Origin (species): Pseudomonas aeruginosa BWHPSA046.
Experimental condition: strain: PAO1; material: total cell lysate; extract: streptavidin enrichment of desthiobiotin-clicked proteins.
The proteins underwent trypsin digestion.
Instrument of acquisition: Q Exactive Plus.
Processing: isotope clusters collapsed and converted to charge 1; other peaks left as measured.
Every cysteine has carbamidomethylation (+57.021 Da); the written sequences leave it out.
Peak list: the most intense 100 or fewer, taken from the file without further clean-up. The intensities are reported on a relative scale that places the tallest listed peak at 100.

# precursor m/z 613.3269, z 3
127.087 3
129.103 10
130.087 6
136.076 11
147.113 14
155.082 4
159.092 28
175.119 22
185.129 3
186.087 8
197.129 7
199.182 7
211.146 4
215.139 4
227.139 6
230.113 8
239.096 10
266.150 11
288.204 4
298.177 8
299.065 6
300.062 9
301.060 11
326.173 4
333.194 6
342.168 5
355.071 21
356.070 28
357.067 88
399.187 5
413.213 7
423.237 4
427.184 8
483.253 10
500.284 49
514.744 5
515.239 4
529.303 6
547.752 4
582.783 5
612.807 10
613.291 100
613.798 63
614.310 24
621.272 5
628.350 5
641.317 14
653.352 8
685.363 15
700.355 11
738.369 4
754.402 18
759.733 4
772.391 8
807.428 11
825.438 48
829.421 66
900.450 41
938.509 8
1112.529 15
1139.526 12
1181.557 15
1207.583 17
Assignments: y1 +R = 175.119, y4 +PID = 500.284, y5 +Q = 628.350, y6 +G = 685.363, y7 +S = 772.391, y8 +G = 829.421, y9 +A = 900.450, b4 = 399.187, b6 +EL = 641.317, b7 +I = 754.402, b8 +A = 825.438, b9 +I = 938.509, y4-17 = 483.253, b8-18 = 807.428, int. IA = 185.129, int. GQ = 186.087, int. PI = 211.146, int. PID = 326.173, int. PAEE = 427.184, int. PAEELI = 653.352
Top candidate: TPAEELIAIAGSGQPIDR (99%)
Modifications: none
Elemental formula: C79H132N22O28
Calculated mass: 1836.9581 Da
Share of listed intensity explained: 36%
Bond coverage: 11 of 17
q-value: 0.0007
Order taken from the database: T1-E4, E5-L6, P15-D17